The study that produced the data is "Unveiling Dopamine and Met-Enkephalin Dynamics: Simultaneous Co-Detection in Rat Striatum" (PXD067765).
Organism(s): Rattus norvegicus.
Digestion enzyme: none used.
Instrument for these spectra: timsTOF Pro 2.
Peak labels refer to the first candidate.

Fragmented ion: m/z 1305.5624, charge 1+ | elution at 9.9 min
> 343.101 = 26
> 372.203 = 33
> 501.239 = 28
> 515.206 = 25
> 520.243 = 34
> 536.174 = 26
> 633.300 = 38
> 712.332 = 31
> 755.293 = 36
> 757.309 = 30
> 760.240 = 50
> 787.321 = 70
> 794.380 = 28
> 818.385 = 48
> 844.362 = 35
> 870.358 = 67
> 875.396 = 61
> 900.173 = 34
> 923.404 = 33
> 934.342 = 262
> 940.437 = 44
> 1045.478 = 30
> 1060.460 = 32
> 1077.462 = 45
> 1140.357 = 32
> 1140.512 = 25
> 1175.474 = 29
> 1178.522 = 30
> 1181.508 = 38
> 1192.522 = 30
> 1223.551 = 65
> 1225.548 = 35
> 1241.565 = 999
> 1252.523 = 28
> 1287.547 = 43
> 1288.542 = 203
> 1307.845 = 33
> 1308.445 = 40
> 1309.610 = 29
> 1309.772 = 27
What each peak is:
y5 633.300
y7 818.385
y8 875.396
y11 1192.522
b8 787.321
b9 934.342
y9-CH4SO 940.437
y11-NH3 1175.474
b9-CH4SO 870.358
parent-CH4SO 1241.565
parent-H2O 1287.547
parent-NH3 1288.542
Best match: [+42.0106]-ASTEGANNM[+15.9949]PKQ [0.99]
Mods: acetylation on the N-terminus and oxidation on M9
Formula: C51H84N16O22S
Monoisotopic mass: 1304.5667 Da
Precursor mass error: -8.9 ppm
Share of listed intensity explained: 67%
Measured neutral mass: 1304.555 Da
Residues whose order the peaks leave open: S2-E4, A6-N7, P10-Q12